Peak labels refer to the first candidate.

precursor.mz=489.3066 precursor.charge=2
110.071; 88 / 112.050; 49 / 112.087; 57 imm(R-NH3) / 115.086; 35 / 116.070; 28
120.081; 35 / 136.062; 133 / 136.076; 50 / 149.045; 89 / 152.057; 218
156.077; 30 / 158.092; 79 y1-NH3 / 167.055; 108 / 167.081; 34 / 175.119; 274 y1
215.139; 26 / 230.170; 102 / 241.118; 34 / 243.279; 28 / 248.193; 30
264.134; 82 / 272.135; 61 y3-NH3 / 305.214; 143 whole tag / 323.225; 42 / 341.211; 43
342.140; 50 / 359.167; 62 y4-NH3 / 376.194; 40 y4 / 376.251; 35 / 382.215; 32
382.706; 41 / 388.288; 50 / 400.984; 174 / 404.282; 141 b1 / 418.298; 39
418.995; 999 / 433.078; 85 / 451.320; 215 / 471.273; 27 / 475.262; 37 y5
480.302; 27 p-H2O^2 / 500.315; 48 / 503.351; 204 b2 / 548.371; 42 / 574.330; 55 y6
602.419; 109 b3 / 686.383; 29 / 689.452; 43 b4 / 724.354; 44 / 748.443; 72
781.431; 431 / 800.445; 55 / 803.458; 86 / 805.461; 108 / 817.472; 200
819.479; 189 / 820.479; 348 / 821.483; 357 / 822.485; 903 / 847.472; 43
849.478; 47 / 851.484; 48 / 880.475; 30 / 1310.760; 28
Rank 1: [+304.2071]-VVVSGGR, probability 99%
Monoisotopic mass: 976.5990 Da
Error: -0.4 ppm
Intensity explained: 18%
From protein: Electron transfer flavoprotein subunit alpha, mitochondrial (Etfa, Q99LC5)
Species: Mus musculus

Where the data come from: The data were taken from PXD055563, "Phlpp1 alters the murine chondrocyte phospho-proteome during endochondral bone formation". In terms of species, the sample is from Mus musculus. Experimental condition: material: chondrocytes; extract: phosphopeptide enriched (Fe-NTA); fraction: 06. Digestion enzyme: trypsin. Instrument for these spectra: Orbitrap Fusion Lumos.